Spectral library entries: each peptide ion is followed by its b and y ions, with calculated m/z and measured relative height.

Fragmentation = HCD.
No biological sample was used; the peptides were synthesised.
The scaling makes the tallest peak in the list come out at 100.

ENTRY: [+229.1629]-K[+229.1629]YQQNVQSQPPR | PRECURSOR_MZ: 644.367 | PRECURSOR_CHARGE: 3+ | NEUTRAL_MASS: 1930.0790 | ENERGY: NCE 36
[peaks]
175.119 (Intensität 21) <y1>
272.172 (Intensität 10) <y2>
294.218 (Intensität 14) <b1^2+>
369.224 (Intensität 50) <y3>
375.749 (Intensität 17) <b2^2+>
439.779 (Intensität 45) <b3^2+>
497.283 (Intensität 8) <y4>
503.808 (Intensität 40) <b4^2+>
560.829 (Intensität 100) <b5^2+>
584.315 (Intensität 28) <y5>
587.428 (Intensität 9) <b1>
610.364 (Intensität 55) <b6^2+>
674.393 (Intensität 47) <b7^2+>
712.374 (Intensität 50) <y6>
717.909 (Intensität 37) <b8^2+>
750.491 (Intensität 4) <b2>
781.938 (Intensität 34) <b9^2+>
811.442 (Intensität 30) <y7>
878.550 (Intensität 7) <b3>
878.991 (Intensität 24) <b11^2+>
925.485 (Intensität 32) <y8>
1006.609 (Intensität 6) <b4>
1053.544 (Intensität 24) <y9>
1181.602 (Intensität 11) <y10>
1219.720 (Intensität 4) <b6>
1344.666 (Intensität 14) <y11>

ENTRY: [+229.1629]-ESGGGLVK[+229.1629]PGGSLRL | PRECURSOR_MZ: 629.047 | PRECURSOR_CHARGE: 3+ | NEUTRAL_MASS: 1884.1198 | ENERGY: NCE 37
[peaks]
132.102 (Intensität 1) <y1>
288.203 (Intensität 2) <y2>
350.211 (Intensität 2) <y7^2+>
359.213 (Intensität 18) <b1>
401.287 (Intensität 2) <y3>
446.245 (Intensität 5) <b2>
488.319 (Intensität 1) <y4>
503.266 (Intensität 3) <b3>
528.840 (Intensität 8) <y8^2+>
545.341 (Intensität 2) <y5>
560.288 (Intensität 3) <b4>
578.374 (Intensität 6) <y9^2+>
593.863 (Intensität 100) <b8^2+>
602.362 (Intensität 3) <y6>
617.309 (Intensität 14) <b5>
634.916 (Intensität 2) <y10^2+>
663.427 (Intensität 3) <y11^2+>
670.901 (Intensität 3) <b10^2+>
691.938 (Intensität 3) <y12^2+>
699.415 (Intensität 60) <y7>
720.448 (Intensität 7) <y13^2+>
730.393 (Intensität 20) <b6>
742.927 (Intensität 15) <b12^2+>
763.964 (Intensität 26) <y14^2+>
799.469 (Intensität 14) <b13^2+>
829.462 (Intensität 16) <b7>
1056.673 (Intensität 6) <y8>
1155.741 (Intensität 3) <y9>

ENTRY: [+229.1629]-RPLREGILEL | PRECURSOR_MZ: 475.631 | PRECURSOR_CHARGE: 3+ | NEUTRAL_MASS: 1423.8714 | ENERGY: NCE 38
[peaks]
132.102 (Intensität 75) <y1>
193.639 (Intensität 18) <b1^2+>
261.145 (Intensität 9) <y2>
376.758 (Intensität 13) <b4^2+>
386.271 (Intensität 15) <b1>
441.280 (Intensität 7) <b5^2+>
469.790 (Intensität 55) <b6^2+>
526.332 (Intensität 100) <b7^2+>
582.874 (Intensität 61) <b8^2+>
647.396 (Intensität 57) <b9^2+>
1039.615 (Intensität 6) <y9>

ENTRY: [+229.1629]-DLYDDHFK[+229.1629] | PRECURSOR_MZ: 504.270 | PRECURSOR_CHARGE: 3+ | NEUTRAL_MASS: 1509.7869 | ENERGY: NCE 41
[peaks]
330.705 (Intensität 13) <y3^2+>
345.197 (Intensität 49) <b1>
376.276 (Intensität 68) <y1>
388.219 (Intensität 3) <y4^2+>
458.281 (Intensität 40) <b2>
494.732 (Intensität 5) <b6^2+>
523.344 (Intensität 100) <y2>
527.264 (Intensität 2) <y6^2+>
621.345 (Intensität 16) <b3>
660.403 (Intensität 6) <y3>
736.371 (Intensität 39) <b4>
775.430 (Intensität 2) <y4>
851.398 (Intensität 65) <b5>
890.457 (Intensität 2) <y5>
988.457 (Intensität 1) <b6>

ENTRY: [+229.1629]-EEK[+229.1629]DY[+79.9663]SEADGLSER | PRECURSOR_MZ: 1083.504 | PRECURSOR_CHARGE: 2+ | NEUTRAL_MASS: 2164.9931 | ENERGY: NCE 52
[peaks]
175.119 (Intensität 100) <y1>
304.162 (Intensität 14) <y2>
359.213 (Intensität 43) <b1>
391.194 (Intensität 10) <y3>
488.255 (Intensität 24) <b2>
504.278 (Intensität 5) <y4>
561.299 (Intensität 78) <y5>
676.326 (Intensität 3) <y6>
747.363 (Intensität 6) <y7>
845.513 (Intensität 3) <b3>
876.406 (Intensität 2) <y8>
960.540 (Intensität 5) <b4>
963.438 (Intensität 3) <y9>